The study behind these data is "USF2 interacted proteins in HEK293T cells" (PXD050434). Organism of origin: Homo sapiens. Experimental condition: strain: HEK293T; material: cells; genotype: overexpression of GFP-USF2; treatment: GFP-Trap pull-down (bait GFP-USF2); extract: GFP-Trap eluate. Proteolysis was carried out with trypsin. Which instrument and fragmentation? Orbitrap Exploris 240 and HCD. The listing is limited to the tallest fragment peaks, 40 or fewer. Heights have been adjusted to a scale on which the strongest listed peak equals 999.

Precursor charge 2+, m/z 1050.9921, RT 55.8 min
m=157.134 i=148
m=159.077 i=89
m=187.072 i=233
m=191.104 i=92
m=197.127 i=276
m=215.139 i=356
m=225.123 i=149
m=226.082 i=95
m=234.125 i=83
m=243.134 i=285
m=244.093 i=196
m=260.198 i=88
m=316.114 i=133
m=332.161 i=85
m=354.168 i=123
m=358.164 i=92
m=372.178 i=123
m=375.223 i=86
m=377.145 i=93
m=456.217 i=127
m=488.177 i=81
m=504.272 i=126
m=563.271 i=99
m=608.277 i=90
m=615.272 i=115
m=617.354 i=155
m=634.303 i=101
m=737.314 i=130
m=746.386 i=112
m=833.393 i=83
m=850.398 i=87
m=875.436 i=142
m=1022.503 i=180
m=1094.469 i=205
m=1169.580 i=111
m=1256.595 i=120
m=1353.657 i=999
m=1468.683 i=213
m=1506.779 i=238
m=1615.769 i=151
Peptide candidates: {"ELENFDPSFFEEIEDLK": "secure, 99%"}
Precursor error: +5.8 ppm | Share of listed intensity explained: 67% | Backbone bonds with an ion: 14 of 16 | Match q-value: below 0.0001
Peak annotations:
215.139 a2
225.123 b2-18
226.082 int EN-18
243.134 b2
244.093 int EN
260.198 y2
332.161 int PSF
354.168 b3-18
358.164 int IED
372.178 b3
375.223 y3
377.145 int NFD
504.272 y4
615.272 b5-18
617.354 y5
737.314 int PSFFEE
746.386 y6
875.436 y7
1022.503 y8
1169.580 y9
1256.595 y10
1353.657 y11
1468.683 y12
1615.769 y13